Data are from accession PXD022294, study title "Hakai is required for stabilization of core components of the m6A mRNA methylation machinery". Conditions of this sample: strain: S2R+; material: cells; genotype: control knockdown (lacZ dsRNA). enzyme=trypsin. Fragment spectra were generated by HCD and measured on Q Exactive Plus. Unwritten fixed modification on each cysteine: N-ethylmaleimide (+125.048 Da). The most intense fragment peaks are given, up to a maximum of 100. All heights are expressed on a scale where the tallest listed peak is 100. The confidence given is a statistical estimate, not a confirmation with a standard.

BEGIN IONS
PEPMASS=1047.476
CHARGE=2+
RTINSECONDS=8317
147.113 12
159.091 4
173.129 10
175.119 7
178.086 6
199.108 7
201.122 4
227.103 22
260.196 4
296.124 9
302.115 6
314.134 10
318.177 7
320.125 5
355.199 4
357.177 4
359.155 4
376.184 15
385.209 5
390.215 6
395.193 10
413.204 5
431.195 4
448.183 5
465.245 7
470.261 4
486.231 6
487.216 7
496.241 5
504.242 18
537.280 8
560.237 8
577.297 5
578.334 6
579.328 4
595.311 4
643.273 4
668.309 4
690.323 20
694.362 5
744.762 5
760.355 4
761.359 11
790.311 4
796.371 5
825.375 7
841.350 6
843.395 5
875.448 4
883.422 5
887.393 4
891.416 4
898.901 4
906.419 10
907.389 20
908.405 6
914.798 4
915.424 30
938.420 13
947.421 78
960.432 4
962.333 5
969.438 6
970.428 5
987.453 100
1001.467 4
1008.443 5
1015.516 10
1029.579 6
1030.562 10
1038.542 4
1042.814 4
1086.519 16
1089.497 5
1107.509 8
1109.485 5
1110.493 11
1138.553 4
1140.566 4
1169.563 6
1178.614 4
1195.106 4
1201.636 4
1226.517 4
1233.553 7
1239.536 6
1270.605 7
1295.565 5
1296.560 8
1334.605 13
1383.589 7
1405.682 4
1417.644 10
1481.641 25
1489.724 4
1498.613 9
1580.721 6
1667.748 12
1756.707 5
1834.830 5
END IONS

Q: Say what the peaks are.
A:
y1	147.113
immonium W	159.091
a2	173.129
internal-PE-CO	199.108
b2	201.122
internal-PE	227.103
internal-PES-H2O	296.124
internal-PES	314.134
y3-NH3	359.155
y3	376.184
internal-PESV	413.204
y4-H2O	486.231
y4-NH3	487.216
b5-H2O	496.241
y4	504.242
internal-PESVM(+15.99)	560.237
b6-H2O	595.311
y5	690.323
b7	760.355
y6	761.359
y14-H2O^2+	825.375
b8-H2O	843.395
y15^2+	898.901
y16-CH4SO^2+	915.424
y16-H2O^2+	938.420
y16^2+	947.421
y8-H2O	969.438
y8-NH3	970.428
y8	987.453
b9	1008.443
y9	1086.519
b10-H2O	1089.497
b10	1107.509
b11-CH4SO	1140.566
y10-CH4SO	1169.563
y10	1233.553
y11-CH4SO	1270.605
y11	1334.605
y12-CH4SO	1417.644
y12	1481.641
y13	1580.721
y14	1667.748

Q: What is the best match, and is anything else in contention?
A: SLPESVM(+15.99)TM(+15.99)VPEAWQNDK
Probability: 0.99
Not ruled out: n/a

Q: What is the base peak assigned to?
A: m/z 987.453: y8, the last 8 residues (PEAWQNDK), charge 1+.

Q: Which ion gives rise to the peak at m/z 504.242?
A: m/z 504.242 is due to y4, that is, the last 4 residues (QNDK), charge 1+.

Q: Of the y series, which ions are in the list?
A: y1, y3, y4, y5, y6, y8, y9, y10, y11, y12, y13, y14, y15 and y16.

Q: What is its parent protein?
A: Glutamate synthase [NADH] (Glts, M9NFH8), residues 375 to 392.